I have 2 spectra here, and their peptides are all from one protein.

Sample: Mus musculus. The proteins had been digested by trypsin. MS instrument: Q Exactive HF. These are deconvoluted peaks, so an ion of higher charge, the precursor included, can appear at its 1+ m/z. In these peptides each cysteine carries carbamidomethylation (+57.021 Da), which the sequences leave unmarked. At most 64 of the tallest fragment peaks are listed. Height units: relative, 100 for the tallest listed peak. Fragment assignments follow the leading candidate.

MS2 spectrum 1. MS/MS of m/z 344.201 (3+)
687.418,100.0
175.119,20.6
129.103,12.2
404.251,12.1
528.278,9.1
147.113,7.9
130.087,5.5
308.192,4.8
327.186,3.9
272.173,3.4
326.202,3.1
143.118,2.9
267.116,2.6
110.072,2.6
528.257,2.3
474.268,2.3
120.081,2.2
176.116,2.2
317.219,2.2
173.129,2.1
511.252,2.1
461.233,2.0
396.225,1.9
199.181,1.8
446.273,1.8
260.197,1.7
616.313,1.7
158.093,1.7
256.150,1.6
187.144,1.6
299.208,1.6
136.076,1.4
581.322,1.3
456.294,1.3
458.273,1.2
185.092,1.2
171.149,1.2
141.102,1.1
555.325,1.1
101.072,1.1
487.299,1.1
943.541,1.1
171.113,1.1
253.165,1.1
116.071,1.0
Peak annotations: 147.113 -> y1 +K, 260.197 -> y2 +L, 317.219 -> y3 +G, 404.251 -> y4 +S, 299.208 -> b3 +KAV, 528.278 -> b5 +ND, 129.103 -> y1-H2O, 130.087 -> y1-NH3, 141.102 -> b3-H2O²⁺, 396.225 -> b4-NH3, 511.252 -> b5-NH3
Sequence: KAVNDVSGLK
Est. probability: 99%

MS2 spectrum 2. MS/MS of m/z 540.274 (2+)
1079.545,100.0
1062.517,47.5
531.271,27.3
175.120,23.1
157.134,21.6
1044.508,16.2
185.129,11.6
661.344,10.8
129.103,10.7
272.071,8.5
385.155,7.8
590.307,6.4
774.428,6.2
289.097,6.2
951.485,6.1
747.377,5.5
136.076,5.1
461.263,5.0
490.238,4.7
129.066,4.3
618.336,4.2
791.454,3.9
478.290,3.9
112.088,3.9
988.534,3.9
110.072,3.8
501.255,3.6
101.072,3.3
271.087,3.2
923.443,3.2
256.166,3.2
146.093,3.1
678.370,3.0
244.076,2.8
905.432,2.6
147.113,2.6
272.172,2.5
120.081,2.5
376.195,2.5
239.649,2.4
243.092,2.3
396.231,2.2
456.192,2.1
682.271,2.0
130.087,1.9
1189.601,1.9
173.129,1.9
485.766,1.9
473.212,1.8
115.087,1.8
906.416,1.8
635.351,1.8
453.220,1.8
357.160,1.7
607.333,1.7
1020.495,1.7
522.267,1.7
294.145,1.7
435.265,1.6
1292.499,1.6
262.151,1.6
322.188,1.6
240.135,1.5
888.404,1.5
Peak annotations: 175.120 -> y1 +R, 478.290 -> y3 +FR, 607.333 -> y4 +E, 678.370 -> y5 +A, 791.454 -> y6 +L, 396.231 -> y6²⁺, 951.485 -> y7 +C, 289.097 -> b2 +QC, 905.432 -> b7, 453.220 -> b7²⁺, 461.263 -> y3-NH3, 590.307 -> y4-NH3, 661.344 -> y5-NH3, 774.428 -> y6-NH3, 271.087 -> b2-H2O, 272.071 -> b2-NH3, 385.155 -> b3-NH3, 456.192 -> b4-NH3, 888.404 -> b7-NH3, 101.072 -> a1, 531.271 -> p-H2O²⁺, 1079.545 -> p, 112.088 -> immonium R-NH3, 120.081 -> immonium F
Sequence: QCLAEFRR
Est. probability: 99%

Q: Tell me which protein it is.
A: Probable rRNA-processing protein EBP2 (Ebna1bp2, Q9D903).

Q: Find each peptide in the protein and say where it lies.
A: KAVNDVSGLK (45-54), QCLAEFRR (55-62).

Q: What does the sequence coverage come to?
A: Coverage = 18/306 residues = 6%.